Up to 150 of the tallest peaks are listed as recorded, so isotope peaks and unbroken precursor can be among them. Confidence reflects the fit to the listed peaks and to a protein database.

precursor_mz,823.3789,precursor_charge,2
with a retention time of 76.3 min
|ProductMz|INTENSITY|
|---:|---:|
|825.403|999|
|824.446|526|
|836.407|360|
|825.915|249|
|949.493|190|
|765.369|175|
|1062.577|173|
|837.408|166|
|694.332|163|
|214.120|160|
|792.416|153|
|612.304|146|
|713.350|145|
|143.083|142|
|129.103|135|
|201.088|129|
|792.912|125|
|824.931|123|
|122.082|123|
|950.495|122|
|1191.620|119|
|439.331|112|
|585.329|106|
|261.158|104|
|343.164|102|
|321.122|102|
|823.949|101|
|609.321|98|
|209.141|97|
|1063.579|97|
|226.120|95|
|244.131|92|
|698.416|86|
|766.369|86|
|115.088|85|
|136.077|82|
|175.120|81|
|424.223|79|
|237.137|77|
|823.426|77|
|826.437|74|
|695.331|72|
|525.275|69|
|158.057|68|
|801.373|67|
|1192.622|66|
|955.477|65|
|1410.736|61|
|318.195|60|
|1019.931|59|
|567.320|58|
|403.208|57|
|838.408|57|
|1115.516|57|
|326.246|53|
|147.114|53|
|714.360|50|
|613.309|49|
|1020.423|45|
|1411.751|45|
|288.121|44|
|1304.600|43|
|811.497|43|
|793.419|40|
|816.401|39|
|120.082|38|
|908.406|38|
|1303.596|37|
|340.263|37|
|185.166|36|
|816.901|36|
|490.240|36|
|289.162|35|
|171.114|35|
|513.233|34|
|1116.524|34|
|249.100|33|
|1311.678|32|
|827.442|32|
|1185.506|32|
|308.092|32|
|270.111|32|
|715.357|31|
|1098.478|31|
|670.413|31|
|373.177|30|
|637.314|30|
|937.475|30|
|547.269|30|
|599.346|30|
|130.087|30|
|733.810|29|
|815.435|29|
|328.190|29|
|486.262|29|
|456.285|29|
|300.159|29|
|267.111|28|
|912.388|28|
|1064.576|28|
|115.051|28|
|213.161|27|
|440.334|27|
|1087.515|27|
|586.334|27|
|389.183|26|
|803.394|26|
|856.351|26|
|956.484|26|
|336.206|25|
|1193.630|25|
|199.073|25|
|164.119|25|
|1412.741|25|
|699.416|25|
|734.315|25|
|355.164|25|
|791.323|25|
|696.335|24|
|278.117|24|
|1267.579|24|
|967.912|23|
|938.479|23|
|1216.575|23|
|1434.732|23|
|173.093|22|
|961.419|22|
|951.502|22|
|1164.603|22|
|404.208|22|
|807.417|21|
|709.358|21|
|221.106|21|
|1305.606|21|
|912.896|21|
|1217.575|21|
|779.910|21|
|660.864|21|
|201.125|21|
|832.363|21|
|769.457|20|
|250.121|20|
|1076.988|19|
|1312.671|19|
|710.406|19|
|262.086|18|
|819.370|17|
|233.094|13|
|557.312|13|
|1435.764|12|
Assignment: (+43.01)-VAESTC(+57.02)ELTSTYNK
Confidence: probable, 90%
Modified residues: carbamylation on the N-terminus and carbamidomethylation on C6
Chemical formula: C67H108N18O28S
Monoisotopic mass: 1644.7301 Da
Mass error: +8.0 ppm
Bonds covered: 12 of 13
Stretches of unproven order: S4-T5
Annotation: 147.114 is y1, 261.158 is y2, 424.223 is y3, 525.275 is y4, 612.304 is y5, 713.350 is y6, 826.437 is y7, 955.477 is y8, 1115.516 is y9, 1303.596 is y11, 143.083 is b1, 214.120 is b2, 343.164 is b3, 129.103 is y1-H2O, 130.087 is y1-NH3, 244.131 is y2-NH3, 937.475 is y8-H2O, 1098.478 is y9-NH3, 513.233 is b5-H2O, 115.088 is a1, 270.111 is int. AES-H2O, 288.121 is int. AES, 136.077 is imm. Y, 613.309 is y5 isotope, 827.442 is y7 isotope, 938.479 is y8-H2O isotope, 956.484 is y8 isotope, 1116.524 is y9 isotope, 1304.600 is y11 isotope, 1305.606 is y11 2nd isotope

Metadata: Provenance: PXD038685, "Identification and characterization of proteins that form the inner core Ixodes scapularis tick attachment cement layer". Species listed for the study: Ixodes scapularis and Oryctolagus cuniculus. Laser-captured cement from skin cryosections extracted in urea buffer, reduced (TCEP), alkylated (iodoacetamide), trypsin-digested in solution; nanoflow reversed-phase C18 LC-MS/MS on Easy NanoLC II with Q Exactive, searched against tick and rabbit proteins. Recorded for this sample: extract: urea protein extract, trypsin digest. The digestion used trypsin. Instrument: Q Exactive HF.